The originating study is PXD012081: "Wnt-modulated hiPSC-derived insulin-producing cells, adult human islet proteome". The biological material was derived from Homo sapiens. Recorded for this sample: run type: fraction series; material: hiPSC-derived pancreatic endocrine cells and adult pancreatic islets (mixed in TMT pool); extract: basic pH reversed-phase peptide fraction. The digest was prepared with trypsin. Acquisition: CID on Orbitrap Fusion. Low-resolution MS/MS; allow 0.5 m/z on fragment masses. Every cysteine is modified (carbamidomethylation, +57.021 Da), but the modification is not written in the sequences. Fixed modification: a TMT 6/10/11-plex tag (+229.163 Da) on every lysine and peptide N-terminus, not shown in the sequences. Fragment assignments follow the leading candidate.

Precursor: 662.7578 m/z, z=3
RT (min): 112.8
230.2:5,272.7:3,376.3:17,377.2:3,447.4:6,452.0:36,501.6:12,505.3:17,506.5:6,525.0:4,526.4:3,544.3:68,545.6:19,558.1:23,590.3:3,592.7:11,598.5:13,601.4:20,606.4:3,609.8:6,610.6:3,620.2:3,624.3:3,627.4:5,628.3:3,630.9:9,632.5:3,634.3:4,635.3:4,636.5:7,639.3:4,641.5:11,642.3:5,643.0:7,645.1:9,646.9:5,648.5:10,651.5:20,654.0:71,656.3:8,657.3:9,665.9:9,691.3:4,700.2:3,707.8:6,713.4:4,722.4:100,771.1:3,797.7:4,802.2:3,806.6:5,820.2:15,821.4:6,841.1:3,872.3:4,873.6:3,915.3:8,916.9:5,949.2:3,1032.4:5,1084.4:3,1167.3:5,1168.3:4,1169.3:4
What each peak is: 376.3 [y1], 447.4 [y2], 544.3 [y3], 452.0 [b4++], 501.6 [b5++], 558.1 [b6++], 601.4 [b7++], 665.9 [b8++], 722.4 [b9++], 377.2 [y1 M+1]
Sequence: LKSDVLSQLPAK
Reliability: secure, 99%
Modified residues: only the fixed ones
Chemical formula: C82[13C]12H163N18[15N]3O24
Calculated mass: 1985.2493 Da
Error: +1.1 ppm
Bond coverage: 8 of 11
Protein: SWI/SNF-related matrix-associated actin-dependent regulator of chromatin subfamily A-like protein 1 (SMARCAL1, Q9NZC9)
Location: 646-657
Stretches of unproven order: L1-D4